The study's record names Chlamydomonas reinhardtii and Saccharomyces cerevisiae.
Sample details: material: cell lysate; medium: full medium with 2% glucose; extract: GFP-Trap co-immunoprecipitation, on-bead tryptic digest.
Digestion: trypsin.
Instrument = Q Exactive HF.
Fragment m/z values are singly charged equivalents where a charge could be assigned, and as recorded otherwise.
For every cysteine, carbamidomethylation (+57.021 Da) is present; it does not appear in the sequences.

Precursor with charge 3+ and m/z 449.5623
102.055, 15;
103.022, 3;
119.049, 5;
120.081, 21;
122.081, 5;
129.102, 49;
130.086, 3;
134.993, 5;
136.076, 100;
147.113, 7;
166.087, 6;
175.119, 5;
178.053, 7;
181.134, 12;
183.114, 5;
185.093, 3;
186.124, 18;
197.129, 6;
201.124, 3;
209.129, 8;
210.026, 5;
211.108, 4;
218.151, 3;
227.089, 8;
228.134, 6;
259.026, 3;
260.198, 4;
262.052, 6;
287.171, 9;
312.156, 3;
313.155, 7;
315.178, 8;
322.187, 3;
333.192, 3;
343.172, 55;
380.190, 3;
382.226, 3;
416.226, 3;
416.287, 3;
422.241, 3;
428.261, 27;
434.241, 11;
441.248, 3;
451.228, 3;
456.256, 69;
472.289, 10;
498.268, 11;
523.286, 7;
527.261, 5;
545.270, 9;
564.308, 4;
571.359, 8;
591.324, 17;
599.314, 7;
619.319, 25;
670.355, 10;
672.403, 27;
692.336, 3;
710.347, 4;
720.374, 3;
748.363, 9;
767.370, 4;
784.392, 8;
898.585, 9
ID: RGEIYETGKFF
How sure: firm, 99%
Modified residues: none; Chemical formula: C63H91N15O18; Calculated monoisotopic mass: 1345.6667 Da; Precursor error: -1.2 ppm; Bond coverage: 8 of 10; Source protein: Acyl-CoA desaturase 1 (OLE1, P21147); Protein positions: 500-510; Species: Saccharomyces cerevisiae; Precursor neutral mass: 1345.665 Da
Assignments: 136.076 [immonium Y], 456.256 [b4], 343.172 [b3], 428.261 [a4], 619.319 [b5], 120.081 [immonium F], 186.124 [internal GK], 591.324 [a5], 102.055 [immonium E], 434.241 [internal TGKF], 498.268 [y4], 287.171 [internal TGK], 748.363 [b6], 315.178 [a3], 599.314 [y5], 313.155 [y2], 166.087 [y1], 710.347 [y6-H2O], 333.192 [internal GKF], 441.248 [y3]